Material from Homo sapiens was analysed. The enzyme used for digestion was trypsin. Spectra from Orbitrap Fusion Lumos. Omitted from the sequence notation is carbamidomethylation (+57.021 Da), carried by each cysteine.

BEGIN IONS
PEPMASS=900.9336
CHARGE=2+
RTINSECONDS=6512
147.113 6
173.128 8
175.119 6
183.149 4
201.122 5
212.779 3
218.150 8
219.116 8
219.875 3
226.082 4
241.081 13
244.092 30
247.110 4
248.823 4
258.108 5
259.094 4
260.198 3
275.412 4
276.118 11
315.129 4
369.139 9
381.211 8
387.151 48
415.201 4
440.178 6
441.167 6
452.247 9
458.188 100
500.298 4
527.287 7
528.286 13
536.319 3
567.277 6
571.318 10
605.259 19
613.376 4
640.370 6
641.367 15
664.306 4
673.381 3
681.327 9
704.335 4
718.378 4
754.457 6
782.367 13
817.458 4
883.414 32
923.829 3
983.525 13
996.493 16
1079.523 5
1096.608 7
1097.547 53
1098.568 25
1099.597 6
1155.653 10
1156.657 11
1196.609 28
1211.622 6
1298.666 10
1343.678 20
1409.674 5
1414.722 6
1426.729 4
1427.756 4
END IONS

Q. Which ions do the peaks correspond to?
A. 147.11: y1+; 218.15: y2+; 381.21: y3+; 452.25: y4+; 567.28: y5+; 681.33: y6+; 782.37: y7+; 883.41: y8+; 996.49: y9+; 1097.55: y10+; 1196.61: y11+; 1343.68: y12+; 1414.72: y13+; 259.09: b2+; 387.15: b3+; 458.19: b4+; 605.26: b5+; 704.34: b6+; 201.12: y2-NH3+; 1079.52: y10-H2O+; 241.08: b2-H2O+; 369.14: b3-H2O+; 440.18: b4-H2O+; 441.17: b4-NH3+; 244.09: int. DQ; 315.13: int. DQA

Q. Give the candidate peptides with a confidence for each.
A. [+42.0106]-TDQAFVTLTTNDAYAK, 99%
Likely interfering peptide: M[+15.9949]VQQSDLGQYVTFLR/2 at m/z 900.95, with 175.12: y1+; 247.11: b2+; 536.32: y4+; 983.53: y8+; 1096.61: y9+; 1298.67: y11+; 1426.73: y12+